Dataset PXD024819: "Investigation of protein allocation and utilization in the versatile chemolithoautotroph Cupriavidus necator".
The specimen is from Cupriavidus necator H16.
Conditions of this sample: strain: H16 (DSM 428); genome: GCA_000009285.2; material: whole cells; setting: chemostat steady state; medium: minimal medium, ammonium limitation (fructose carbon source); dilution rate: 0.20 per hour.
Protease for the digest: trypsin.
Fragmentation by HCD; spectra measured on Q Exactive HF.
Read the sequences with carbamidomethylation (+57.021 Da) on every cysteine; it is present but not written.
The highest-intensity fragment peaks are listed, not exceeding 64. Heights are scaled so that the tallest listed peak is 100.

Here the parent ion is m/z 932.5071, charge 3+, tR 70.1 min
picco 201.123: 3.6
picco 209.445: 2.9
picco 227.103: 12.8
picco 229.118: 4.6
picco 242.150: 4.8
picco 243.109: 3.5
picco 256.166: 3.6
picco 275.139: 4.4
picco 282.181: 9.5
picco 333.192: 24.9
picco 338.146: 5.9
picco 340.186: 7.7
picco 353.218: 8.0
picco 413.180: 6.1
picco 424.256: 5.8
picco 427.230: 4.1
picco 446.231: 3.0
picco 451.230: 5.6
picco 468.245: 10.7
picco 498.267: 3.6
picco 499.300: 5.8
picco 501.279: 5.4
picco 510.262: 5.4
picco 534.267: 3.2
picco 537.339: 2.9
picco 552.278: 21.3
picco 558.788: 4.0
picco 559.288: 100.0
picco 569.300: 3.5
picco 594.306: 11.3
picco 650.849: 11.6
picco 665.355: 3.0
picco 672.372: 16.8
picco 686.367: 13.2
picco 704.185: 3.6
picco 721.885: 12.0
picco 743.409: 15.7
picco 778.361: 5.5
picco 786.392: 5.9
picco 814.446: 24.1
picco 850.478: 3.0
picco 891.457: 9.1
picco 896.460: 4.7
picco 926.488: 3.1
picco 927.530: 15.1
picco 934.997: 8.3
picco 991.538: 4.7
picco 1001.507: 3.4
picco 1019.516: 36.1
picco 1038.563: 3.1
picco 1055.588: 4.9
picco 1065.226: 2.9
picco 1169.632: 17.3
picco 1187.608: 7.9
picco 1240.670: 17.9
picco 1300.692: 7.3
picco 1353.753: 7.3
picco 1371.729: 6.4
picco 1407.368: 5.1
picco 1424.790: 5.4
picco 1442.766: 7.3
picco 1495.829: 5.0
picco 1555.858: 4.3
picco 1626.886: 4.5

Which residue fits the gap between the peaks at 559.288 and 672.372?
Observed difference: 113.084. Matching residue: leucine or isoleucine (L/I). Residue mass: 113.084.

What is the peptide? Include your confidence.
- AEHLTPEIQPALAALANQLAALPEWK, very high, 99%

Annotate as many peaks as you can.
227.103 PE internal | 242.150 IQ internal | 243.109 NQ internal | 256.166 ALA internal | 282.181 PAL internal | 333.192 y2 | 338.146 b3 | 340.186 PEI internal | 353.218 PALA internal | 413.180 PEW internal | 424.256 PALAA internal | 427.230 LANQ internal | 446.231 b8++ | 451.230 b4 | 468.245 PEIQ internal | 510.262 b9++ | 534.267 b5-H2O | 537.339 PALAAL internal | 552.278 b5 | 558.788 b10++ | 559.288 y4 | 594.306 b11++ | 650.849 b12++ | 672.372 y5 | 686.367 b13++ | 721.885 b14++ | 743.409 y6 | 814.446 y7 | 891.457 b8 | 927.530 y8 | 934.997 b18++ | 991.538 b19++ | 1001.507 b9-H2O | 1019.516 b9 | 1038.563 y9-NH3 | 1055.588 y9 | 1169.632 y10 | 1187.608 b11 | 1240.670 y11 | 1300.692 b12 | 1353.753 y12 | 1371.729 b13 | 1424.790 y13 | 1442.766 b14 | 1495.829 y14 | 1555.858 b15 | 1626.886 b16

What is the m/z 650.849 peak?
At m/z 650.849 the ion is b12++, which denotes the first 12 residues (AEHLTPEIQPAL), charge 2+.

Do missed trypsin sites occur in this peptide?
None.